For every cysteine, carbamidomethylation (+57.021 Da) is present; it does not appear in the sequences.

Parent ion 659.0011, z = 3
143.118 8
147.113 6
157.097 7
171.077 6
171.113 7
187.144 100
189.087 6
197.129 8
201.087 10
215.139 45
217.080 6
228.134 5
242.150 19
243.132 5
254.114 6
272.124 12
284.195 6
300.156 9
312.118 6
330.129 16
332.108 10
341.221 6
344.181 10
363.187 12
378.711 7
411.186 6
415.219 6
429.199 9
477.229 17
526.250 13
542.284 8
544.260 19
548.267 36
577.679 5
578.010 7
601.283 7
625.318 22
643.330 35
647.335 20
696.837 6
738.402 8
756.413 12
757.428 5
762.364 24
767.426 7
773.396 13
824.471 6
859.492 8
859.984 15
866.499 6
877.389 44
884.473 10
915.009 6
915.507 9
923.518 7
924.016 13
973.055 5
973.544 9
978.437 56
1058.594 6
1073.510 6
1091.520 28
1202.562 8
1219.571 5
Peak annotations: a2 187.14 | y9 978.44 | b2 215.14 | y8 877.39 | y5 548.27 | b6 643.33 | y10 1091.52 | y7 762.36 | b6-H2O 625.32 | y6 647.34 | b5 544.26 | internal LQ 242.15 | y4 477.23 | internal EAE 330.13 | b5-H2O 526.25 | y3 363.19 | b7 756.41 | b3 344.18 | b8 884.47 | internal EA 201.09 | internal TDD 332.11 | internal AEV 300.16 | internal EAEV 429.20 | b7-H2O 738.40 | internal VA-CO 143.12 | b2-H2O 197.13 | y11-NH3 1202.56 | y11-H2O++ 601.28 | internal VA 171.11 | internal TD 217.08 | y10-H2O 1073.51 | y1 147.11 | internal TD-CO 189.09 | b4 415.22 | internal EAE-H2O 312.12 | y11 1219.57 | internal LE 243.13
Top hit: TLEAEVLQLTDDVANSEK
Confidence in the match: 99%
PTMs: none; Elemental formula: C83H139N21O34; Calculated monoisotopic mass: 1973.9793 Da; Cleavages seen: 15 of 17; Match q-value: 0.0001; Source protein: Myosin heavy chain, non-muscle (PSYICH_LOCUS2261, A0A9P0CKH4); Position in protein: 1693-1710; Residues the ladder does not order: T1-L2, S16-E17

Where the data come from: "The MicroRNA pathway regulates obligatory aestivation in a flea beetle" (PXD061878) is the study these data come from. Species sampled: Psylliodes chrysocephalus. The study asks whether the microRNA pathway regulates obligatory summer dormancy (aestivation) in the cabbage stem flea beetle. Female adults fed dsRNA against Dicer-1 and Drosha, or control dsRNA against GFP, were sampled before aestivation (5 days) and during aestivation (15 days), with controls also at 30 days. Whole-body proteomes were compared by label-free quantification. The sample: material: whole body, adult females (pool of 4). Proteolytic enzyme: trypsin. The fragmentation method was HCD, and the measurements were made on Q Exactive.